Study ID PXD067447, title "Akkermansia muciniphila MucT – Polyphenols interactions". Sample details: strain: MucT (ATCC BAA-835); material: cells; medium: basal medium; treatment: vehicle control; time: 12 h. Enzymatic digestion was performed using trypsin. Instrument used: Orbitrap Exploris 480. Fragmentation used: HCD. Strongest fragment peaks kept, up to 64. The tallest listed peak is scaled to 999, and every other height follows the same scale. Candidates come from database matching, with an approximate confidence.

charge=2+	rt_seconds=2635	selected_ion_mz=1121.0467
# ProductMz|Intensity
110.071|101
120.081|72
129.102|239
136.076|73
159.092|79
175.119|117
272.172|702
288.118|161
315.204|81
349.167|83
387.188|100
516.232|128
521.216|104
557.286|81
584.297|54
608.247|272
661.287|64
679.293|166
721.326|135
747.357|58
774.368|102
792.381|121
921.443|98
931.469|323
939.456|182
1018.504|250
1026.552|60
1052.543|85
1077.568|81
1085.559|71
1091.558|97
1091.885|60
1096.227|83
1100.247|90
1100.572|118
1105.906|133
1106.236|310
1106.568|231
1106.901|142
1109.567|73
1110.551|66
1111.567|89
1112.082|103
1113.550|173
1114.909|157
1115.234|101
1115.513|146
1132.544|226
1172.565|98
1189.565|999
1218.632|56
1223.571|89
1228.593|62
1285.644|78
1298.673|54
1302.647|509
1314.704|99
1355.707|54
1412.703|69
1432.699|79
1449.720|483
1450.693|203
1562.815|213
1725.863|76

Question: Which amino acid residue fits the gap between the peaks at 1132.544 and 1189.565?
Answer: The gap comes to 57.021. The residue that fits is glycine (G), residue mass 57.021.

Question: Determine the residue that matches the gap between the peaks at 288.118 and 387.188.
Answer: Observed 99.070, residue mass 99.068, matched to valine (V).

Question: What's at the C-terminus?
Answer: R (arginine).

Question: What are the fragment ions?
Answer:
120.081 imm(F)
136.076 imm(Y)
175.119 y1
288.118 b3
349.167 y3
387.188 b4
516.232 b5
521.216 y5
608.247 y6
661.287 b6-H2O
679.293 b6
721.326 y7
774.368 b7-H2O
792.381 b7
921.443 b8-H2O
931.469 y9
939.456 b8
1018.504 y10
1052.543 b9
1091.558 b10-H2O
1109.567 b10
1115.513 y11-NH3
1132.544 y11
1189.565 y12
1285.644 y13-NH3
1302.647 y13
1432.699 y14-NH3
1449.720 y14
1562.815 y15
1725.863 y16

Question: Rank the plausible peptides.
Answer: TGEVEYLFLGNSPIISGDCAR - 0.99

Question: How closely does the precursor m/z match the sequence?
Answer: That is an error of +0.2 ppm, since the calculated m/z is 1121.0464.